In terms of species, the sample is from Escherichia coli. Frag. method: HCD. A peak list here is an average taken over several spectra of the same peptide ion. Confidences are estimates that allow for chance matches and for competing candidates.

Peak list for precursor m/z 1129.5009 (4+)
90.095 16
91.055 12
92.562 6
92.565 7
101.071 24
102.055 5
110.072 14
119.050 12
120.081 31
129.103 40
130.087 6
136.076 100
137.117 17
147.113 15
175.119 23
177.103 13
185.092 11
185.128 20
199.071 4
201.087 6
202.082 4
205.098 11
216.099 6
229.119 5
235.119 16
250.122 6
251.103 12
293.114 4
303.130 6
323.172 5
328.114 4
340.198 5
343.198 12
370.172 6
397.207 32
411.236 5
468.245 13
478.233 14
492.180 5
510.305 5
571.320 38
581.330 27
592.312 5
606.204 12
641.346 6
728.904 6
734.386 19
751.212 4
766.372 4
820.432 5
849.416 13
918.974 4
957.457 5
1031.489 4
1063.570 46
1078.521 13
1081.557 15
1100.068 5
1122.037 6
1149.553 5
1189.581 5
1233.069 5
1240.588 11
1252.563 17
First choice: GFQSN(deam)TIGPKAVYFPHQASNYDPDYDYEC(cam)ATQDGAKDLCK (prob. 0.40) or GFQSNTIGPKAVYFPHQASN(deam)YDPDYDYEC(cam)ATQDGAKDLCK (prob. 0.15) or other (prob. 0.45)
The site of the modification is ambiguous.
Ions assigned, assuming the first: y1 147.11 | y2 250.12 | y4 478.23 | y7 734.39 | y8 849.42 | y10 1078.52 | y11 1149.55 | b2 205.10 | y1-18 129.10 | y1-17 130.09 | b12-18^2+ 592.31 | a2 177.10 | internal DPD 328.11 | immonium Q 101.07 | immonium E 102.06 | immonium H 110.07 | immonium F 120.08 | immonium Y 136.08